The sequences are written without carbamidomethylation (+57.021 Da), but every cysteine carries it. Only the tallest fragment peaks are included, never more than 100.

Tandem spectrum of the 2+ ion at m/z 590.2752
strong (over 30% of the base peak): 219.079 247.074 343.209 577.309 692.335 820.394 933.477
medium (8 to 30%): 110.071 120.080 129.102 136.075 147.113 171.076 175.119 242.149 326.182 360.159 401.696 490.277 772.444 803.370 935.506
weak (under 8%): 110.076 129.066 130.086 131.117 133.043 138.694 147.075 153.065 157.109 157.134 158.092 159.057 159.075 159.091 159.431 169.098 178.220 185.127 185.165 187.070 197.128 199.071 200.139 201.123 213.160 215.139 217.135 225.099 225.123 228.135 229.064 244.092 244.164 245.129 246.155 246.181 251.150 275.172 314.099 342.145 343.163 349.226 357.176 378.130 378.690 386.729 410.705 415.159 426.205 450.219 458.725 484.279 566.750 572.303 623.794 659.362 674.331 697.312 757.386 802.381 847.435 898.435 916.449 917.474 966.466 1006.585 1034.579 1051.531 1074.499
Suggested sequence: DMLQDSFPAR (confidence 99%)
Modifications: none
Calculated mass: 1178.5390 Da
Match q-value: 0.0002
Protein's organism: Homo sapiens
Precursor neutral mass: 1178.536 Da
Termini: one end was not made by the enzyme
Ions assigned:
imm. F: 120.080
y1-H2O: 157.109
y1-NH3: 158.092
internal-PA: 169.098
y1: 175.119
internal-ML-CO: 217.135
a2: 219.079
b2-H2O: 229.064
internal-LQ: 242.149
internal-QD: 244.092
internal-ML: 245.129
y2: 246.155
b2: 247.074
y3-NH3: 326.182
b3-H2O: 342.145
y3: 343.209
internal-LQD: 357.176
b3: 360.159
y7-H2O²⁺: 401.696
y7²⁺: 410.705
y8-NH3²⁺: 458.725
y4: 490.277
y5: 577.309
y6-H2O: 674.331
y6: 692.335
y7-H2O: 802.381
y7-NH3: 803.370
y7: 820.394
y8-NH3: 916.449
y8: 933.477

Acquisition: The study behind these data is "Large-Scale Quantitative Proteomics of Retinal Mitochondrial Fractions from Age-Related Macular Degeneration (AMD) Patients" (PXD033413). Sampled organism(s): Homo sapiens. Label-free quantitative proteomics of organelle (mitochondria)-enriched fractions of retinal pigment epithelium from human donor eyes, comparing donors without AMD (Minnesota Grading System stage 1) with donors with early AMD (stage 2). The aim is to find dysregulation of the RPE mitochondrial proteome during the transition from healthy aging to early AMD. Sample conditions: material: retinal pigment epithelium, organelle-enriched fraction; clinical group: early AMD (Minnesota Grading System stage 2). Digestion protease: trypsin. The peptides were measured on Orbitrap Fusion Lumos.